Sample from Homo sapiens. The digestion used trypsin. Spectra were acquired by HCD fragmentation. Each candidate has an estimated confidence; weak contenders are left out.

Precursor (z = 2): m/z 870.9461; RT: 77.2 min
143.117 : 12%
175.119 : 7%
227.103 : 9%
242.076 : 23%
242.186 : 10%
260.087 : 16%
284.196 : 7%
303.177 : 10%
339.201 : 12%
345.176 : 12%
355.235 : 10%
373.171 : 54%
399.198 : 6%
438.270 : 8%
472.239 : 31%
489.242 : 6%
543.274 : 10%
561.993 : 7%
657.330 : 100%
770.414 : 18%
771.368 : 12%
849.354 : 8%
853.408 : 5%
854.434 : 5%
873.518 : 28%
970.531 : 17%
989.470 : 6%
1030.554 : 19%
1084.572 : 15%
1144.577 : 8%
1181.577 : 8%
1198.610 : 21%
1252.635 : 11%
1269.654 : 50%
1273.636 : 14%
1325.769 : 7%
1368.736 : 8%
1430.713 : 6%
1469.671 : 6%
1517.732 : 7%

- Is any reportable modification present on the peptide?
  Yes, carbamylation on the N-terminus.

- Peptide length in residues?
  Length: 16 residues.

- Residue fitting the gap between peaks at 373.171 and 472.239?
  A difference of 99.068 is observed; it matches valine (V), residue mass 99.068.

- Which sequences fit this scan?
  - (carb)-SELVANNVTLPAGEQR [confident]

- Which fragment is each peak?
  - y1, 175.119
- y2, 303.177
- y4, 489.242
- y7, 770.414
- y9, 970.531
- y11, 1198.610
- y12, 1269.654
- y13, 1368.736
- b2, 260.087
- b3, 373.171
- b4, 472.239
- b5, 543.274
- b7, 771.368
- b10, 1084.572
- b12, 1252.635
- y8-17, 854.434
- y11-17, 1181.577
- b2-18, 242.076
- b8-17, 853.408
- a3, 345.176
- internal LVA, 284.196
- internal LPAG, 339.201
- internal VANN, 399.198

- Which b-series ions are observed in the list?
  b2, b3, b4, b5, b7, b10 and b12.

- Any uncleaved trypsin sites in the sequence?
  The peptide contains none.

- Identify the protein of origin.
  Lamina-associated polypeptide 2, isoform alpha (TMPO, P42166), residues 18 to 33.

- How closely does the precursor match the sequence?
  By calculation the m/z is 870.9474, which means an error of -1.5 ppm.